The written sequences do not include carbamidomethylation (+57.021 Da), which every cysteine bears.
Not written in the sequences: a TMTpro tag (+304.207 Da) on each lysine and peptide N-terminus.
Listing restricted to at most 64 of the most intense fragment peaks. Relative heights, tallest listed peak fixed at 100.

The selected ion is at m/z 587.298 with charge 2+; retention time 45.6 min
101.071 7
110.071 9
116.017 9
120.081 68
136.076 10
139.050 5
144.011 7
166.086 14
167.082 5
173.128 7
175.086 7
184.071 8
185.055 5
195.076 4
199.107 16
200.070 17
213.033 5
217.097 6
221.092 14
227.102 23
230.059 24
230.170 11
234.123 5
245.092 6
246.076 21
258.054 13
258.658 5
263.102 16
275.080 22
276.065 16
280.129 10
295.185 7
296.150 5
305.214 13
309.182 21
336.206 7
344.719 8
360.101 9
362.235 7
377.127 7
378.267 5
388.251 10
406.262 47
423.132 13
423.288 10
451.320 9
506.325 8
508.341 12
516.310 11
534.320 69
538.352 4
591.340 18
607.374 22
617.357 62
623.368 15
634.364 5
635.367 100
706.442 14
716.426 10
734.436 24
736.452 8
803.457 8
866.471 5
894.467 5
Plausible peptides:
- TQTVCNF - firm
PTMs: only the fixed ones
Molecular formula: C44[13C]7H81N11[15N]2O16S
Matched intensity: 56%
Peptide ends: one end was not made by the enzyme
Order not shown by the fragments: none
Assigned peaks:
y1+: 166.09
y2+: 280.13
b1+: 406.26
b2+: 534.32
b3+: 635.37
b4+: 734.44
b5+: 894.47
y2-NH3+: 263.10
y3-NH3+: 423.13
b2-H2O+: 516.31
b3-H2O+: 617.36
b4-H2O+: 716.43
a1+: 378.27
a2+: 506.33
a3+: 607.37
a4+: 706.44
a5+: 866.47
internal CN: 275.08
immonium Q: 101.07
immonium F: 120.08
intact tag: 305.21

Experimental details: Source organism: Homo sapiens. Experimental condition: strain: PC3; fraction: 5. Protease for the digest: trypsin. Fragmentation was carried out by HCD, with Q Exactive as the instrument.